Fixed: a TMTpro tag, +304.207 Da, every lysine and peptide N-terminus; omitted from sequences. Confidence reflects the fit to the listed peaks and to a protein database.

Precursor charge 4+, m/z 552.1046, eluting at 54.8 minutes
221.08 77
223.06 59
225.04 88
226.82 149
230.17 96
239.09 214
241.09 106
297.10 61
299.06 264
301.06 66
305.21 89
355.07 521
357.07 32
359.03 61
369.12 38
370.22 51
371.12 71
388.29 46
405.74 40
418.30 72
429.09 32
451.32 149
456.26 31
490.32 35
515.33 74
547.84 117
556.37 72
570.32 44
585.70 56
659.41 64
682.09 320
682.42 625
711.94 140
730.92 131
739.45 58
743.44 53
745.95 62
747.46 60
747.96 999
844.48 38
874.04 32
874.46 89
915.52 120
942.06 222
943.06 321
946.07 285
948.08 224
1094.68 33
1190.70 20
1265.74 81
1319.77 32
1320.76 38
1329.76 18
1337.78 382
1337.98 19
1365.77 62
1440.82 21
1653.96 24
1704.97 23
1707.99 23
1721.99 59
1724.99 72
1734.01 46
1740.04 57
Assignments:
y1 +K: 451.32
y4²⁺ +IKD: 556.37
b1 +L: 418.30
b3²⁺ +KE: 490.32
b4 +D: 1094.68
b4²⁺: 547.84
b7³⁺ +IKD: 585.70
cleaved tag: 305.21
Candidates, best first:
1. LKEDIKDK: very likely, 90%
Formula: C75[13C]28H177N15[15N]8O27
Calculated monoisotopic mass: 2204.3886 Da
From protein: Predicted permease YjgP/YjgQ family (Bd2471, Q6MKD0)
Neutral mass: 2204.389 Da
Stretches of unproven order: K2-E3, I5-D7

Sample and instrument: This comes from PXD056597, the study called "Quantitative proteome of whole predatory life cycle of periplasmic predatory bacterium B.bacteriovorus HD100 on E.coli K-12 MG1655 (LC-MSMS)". Organism: Bdellovibrio bacteriovorus HD100. The sample: strain: HD100 and K-12 MG1655; material: cell pellet; genotype: wild type; medium: Ca/HEPES buffer. Digested with trypsin. The measurements were made on Orbitrap Fusion Lumos.